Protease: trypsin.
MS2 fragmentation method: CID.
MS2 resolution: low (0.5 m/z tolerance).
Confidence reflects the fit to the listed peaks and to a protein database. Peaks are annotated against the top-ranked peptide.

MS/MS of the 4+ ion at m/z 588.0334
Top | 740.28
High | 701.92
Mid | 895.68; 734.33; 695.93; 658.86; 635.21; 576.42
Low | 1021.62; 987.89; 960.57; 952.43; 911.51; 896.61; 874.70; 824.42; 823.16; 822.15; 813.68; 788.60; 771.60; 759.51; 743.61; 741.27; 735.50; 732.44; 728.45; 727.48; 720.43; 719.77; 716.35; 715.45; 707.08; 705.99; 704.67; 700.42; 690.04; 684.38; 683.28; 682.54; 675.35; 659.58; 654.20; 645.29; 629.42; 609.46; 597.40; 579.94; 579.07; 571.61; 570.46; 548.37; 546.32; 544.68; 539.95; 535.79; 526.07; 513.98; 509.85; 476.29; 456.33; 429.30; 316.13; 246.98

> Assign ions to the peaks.
y5	715.45
y7 +PV	911.51
y7^2	456.33
y12^2	771.60
y13^2 +T	822.15
y14^2 +F	895.68
y15^3 +L	635.21
y16^3 +A	658.86
y17^3 +E	701.92
y18^3 +D	740.28
b2 +MD	246.98
b17^3	683.28
y17-18^3	695.93
y5 M+1	716.35

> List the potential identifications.
1. MDEALFTEHLNHPVSYYFK[Label:13C(6)15N(2)] (secure, 99%)

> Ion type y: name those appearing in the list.
y5, y7, y12, y13, y14, y15, y16, y17 and y18.

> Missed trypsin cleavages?
None.

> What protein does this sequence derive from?
Amidohydrolase family protein (NWMN_2479, A0A0H3KJ04), residues 244 to 262.

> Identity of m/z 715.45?
m/z 715.45 = y5; the last 5 residues (SYYFK), charge 1+.